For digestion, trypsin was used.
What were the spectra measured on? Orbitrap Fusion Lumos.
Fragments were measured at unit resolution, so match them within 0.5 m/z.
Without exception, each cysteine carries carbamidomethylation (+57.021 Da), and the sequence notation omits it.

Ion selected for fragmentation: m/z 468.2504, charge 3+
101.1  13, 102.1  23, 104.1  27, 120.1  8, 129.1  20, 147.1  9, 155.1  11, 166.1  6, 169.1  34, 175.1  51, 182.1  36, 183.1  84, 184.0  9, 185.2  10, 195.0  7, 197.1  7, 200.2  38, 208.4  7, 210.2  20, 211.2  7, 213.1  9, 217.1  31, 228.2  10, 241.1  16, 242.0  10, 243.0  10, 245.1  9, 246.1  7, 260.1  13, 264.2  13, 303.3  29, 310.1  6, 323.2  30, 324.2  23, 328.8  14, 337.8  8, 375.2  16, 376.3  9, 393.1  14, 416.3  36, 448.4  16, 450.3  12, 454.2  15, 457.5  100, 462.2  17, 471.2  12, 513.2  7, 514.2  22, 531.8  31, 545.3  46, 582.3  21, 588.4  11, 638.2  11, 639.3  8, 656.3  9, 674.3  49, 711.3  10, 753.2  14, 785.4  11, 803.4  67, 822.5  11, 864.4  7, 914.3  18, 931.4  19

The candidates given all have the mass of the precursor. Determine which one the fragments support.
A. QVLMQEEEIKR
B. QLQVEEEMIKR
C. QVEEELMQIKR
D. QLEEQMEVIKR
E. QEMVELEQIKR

Answer: A
b and y ions that find a matching peak: 13 for A, 6 for B, 8 for C, 6 for D and 5 for E.

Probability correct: 0.99
Identified fragments: y6 = 803.4, y1 = 175.1, y5 = 674.3, y4 = 545.3, a2 = 200.2, y3 = 416.3, y8(2+) = 531.8, b3-H2O = 323.2, y2 = 303.3, imm M = 104.1, b5-H2O = 582.3, b2-H2O = 210.2, y7 = 931.4, precursor-H2O(3+) = 462.2, b4-H2O = 454.2, y5-H2O(2+) = 328.8, a1 = 101.1, y6-H2O = 785.4, y9(2+) = 588.4, b2 = 228.2, b6-H2O = 711.3, y5-H2O = 656.3, y5(2+) = 337.8